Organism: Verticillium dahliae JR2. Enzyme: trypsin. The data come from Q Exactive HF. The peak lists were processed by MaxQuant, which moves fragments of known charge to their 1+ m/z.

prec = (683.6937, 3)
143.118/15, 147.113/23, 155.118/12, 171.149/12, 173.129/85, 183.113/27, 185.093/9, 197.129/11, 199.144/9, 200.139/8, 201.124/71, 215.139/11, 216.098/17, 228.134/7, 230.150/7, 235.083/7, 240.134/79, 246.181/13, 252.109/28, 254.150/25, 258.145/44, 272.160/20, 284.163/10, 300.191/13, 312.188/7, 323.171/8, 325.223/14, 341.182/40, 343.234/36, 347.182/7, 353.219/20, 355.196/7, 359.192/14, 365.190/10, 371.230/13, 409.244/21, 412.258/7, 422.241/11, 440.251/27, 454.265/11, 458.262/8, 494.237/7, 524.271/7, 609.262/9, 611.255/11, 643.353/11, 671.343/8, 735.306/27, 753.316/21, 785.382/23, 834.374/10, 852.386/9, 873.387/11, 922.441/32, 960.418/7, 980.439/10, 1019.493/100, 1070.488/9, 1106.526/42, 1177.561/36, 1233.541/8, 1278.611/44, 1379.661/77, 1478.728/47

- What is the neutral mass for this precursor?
  It is 2048.059 Da, since (m/z − 1.00728) × 3 gives that value.

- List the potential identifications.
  {"LSGLTVVTTASPHNFDYVK": "almost certain, 99%"}

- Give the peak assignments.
  1019.493 y(8)
173.129 a(2)
240.134 b(3)-H2O
1379.661 y(12)
201.124 b(2)
1478.728 y(13)
258.145 b(3)
1278.611 y(11)
1106.526 y(9)
1177.561 y(10)
343.234 a(4)
922.441 y(7)
252.109 int HN
183.113 b(2)-H2O
254.150 int GLT-H2O
147.113 y(1)
785.382 y(6)
409.244 y(3)
353.219 b(4)-H2O
272.160 int GLT
359.192 int SGLT
300.191 int TVV
371.230 b(4)
246.181 y(2)
171.149 int VV-CO
611.255 int PHNFD
197.129 int LT-H2O
454.265 b(5)-H2O
215.139 int LT
185.093 int SP
199.144 int VV
671.343 y(5)
230.150 a(3)
524.271 y(4)